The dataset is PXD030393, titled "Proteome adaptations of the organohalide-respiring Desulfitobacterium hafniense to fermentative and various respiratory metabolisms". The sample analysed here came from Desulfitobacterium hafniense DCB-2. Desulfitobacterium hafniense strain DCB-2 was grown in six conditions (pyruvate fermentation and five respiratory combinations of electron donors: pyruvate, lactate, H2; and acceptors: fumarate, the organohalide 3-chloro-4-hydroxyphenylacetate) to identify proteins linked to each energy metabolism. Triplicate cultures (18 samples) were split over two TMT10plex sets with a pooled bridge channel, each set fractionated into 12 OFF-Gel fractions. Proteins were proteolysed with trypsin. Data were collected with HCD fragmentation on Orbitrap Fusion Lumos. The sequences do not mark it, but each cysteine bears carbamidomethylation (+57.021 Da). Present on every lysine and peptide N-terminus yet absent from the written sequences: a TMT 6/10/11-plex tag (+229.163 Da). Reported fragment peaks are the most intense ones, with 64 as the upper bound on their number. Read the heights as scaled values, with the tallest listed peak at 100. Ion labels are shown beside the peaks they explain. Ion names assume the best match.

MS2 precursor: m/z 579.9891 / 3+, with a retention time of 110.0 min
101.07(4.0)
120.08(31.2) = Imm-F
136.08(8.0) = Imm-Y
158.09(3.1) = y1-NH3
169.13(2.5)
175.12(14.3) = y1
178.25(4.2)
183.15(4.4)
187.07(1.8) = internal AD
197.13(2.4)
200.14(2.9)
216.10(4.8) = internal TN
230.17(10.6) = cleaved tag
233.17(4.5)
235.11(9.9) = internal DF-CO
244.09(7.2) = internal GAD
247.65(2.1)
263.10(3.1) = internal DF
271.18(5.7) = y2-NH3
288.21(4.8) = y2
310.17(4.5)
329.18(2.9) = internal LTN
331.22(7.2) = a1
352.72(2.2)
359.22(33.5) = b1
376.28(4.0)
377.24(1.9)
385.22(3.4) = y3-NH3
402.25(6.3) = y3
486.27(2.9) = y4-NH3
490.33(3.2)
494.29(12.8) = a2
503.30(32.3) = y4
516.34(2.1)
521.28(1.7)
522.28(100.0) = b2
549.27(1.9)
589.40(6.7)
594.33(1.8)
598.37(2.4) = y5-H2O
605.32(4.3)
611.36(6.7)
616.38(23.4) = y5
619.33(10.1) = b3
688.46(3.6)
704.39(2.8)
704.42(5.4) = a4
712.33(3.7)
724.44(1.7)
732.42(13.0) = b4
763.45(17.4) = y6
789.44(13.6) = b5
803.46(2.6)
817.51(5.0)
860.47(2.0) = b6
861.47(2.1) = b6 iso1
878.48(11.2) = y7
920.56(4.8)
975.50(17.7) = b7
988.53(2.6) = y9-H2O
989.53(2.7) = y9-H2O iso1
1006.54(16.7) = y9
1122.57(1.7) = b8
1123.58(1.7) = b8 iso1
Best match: EYPIGADFLTNLR 99%
Precursor error: +8.9 ppm
Share of listed intensity explained: 83%
Bond coverage: 12 of 12
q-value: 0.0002
Protein match: ABC transporter related (Dhaf_4261, B8FUJ6)
Residues whose order the peaks leave open: none